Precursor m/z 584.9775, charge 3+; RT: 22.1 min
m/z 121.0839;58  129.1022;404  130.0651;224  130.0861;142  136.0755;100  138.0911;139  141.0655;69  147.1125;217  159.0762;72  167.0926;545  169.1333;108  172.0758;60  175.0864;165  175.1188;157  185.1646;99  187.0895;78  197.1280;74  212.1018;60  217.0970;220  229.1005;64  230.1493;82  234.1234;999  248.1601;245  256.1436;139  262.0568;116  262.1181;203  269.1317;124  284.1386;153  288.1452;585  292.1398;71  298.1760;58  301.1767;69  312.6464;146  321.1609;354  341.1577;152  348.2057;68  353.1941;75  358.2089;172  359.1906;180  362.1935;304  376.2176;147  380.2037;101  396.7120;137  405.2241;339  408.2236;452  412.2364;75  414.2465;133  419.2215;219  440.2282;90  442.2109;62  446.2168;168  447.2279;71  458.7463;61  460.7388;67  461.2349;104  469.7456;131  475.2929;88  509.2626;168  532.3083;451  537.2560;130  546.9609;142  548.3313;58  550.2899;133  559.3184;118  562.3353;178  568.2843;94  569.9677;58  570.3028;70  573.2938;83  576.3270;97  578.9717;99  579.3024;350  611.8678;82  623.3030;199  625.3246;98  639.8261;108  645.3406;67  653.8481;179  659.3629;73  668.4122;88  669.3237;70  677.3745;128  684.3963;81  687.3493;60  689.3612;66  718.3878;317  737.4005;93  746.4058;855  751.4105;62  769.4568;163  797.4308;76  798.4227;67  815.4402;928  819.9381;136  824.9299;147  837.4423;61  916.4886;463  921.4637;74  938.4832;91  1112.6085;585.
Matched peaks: 129.1022 [y1-H2O] | 130.0861 [y1-NH3] | 147.1125 [y1] | 169.1333 [internal-PV-CO] | 197.1280 [internal-PV] | 230.1493 [y2-H2O] | 234.1234 [a2] | 248.1601 [y2] | 256.1436 [internal-PW-CO] | 262.1181 [b2] | 284.1386 [internal-PW] | 292.1398 [internal-H(+57.02)P] | 298.1760 [internal-PVT] | 312.6464 [b5-NH3^2+] | 321.1609 [b5^2+] | 341.1577 [internal-PWG] | 358.2089 [y3-H2O] | 359.1906 [y3-NH3] | 376.2176 [y3] | 380.2037 [internal-GKH(+57.02)] | 408.2236 [y7^2+] | 419.2215 [b7^2+] | 440.2282 [internal-PWGV] | 442.2109 [internal-TPWG] | 458.7463 [y8^2+] | 460.7388 [b8-H2O^2+] | 461.2349 [b8-NH3^2+] | 469.7456 [b8^2+] | 509.2626 [b9-H2O^2+] | 532.3083 [y5] | 546.9609 [y14^3+] | 568.2843 [internal-PWGVQ] | 578.9717 [parent-H2O^3+] | 579.3024 [parent-NH3^3+] | 623.3030 [b5-H2O] | 639.8261 [b11^2+] | 645.3406 [y11-NH3^2+] | 653.8481 [y11^2+] | 689.3612 [b12^2+] | 718.3878 [y6] | 737.4005 [y13-H2O^2+] | 746.4058 [y13^2+] | 797.4308 [y7-H2O] | 815.4402 [y7] | 819.9381 [y14^2+] | 837.4423 [b7] | 916.4886 [y8] | 921.4637 [b8-NH3] | 938.4832 [b8] | 1112.6085 [y10]
Top hit: NFGKH(+57.02)PVTPWGVQTK
Certainty: fairly high
Modifications: carbamidomethylation on H5
Molecular formula: C81H121N23O21
Error: -0.0 ppm
Matched intensity: 63%
Residues whose order the peaks leave open: G3-K4, P6-V7

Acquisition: Cleaved with trypsin. The fragmentation method was HCD.